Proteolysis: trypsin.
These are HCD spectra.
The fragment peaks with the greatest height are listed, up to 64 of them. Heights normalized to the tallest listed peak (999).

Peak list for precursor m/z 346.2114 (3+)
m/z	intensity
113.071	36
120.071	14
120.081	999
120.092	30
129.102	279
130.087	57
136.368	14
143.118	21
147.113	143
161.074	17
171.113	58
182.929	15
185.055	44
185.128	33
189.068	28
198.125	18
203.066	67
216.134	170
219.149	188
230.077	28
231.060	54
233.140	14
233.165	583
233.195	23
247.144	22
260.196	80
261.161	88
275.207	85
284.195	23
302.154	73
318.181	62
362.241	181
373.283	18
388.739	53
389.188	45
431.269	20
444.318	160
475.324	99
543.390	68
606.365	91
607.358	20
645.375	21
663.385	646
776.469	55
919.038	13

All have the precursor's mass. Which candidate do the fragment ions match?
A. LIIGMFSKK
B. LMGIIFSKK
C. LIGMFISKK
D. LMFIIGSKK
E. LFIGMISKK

E = LFIGMISKK.

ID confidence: 99%
Explained peaks:
imm F 120.081
y1-H2O 129.102
y1-NH3 130.087
int IG-CO 143.118
y1 147.113
int GM-CO 161.074
int IG 171.113
int GM 189.068
int SK-H2O 198.125
int SK 216.134
a2 233.165
b2 261.161
y2 275.207
int IGM 302.154
int FIG 318.181
y3 362.241
y7++ 388.739
int GMIS 389.188
b4 431.269
y4 475.324
y5 606.365
y6-H2O 645.375
y6 663.385
y7 776.469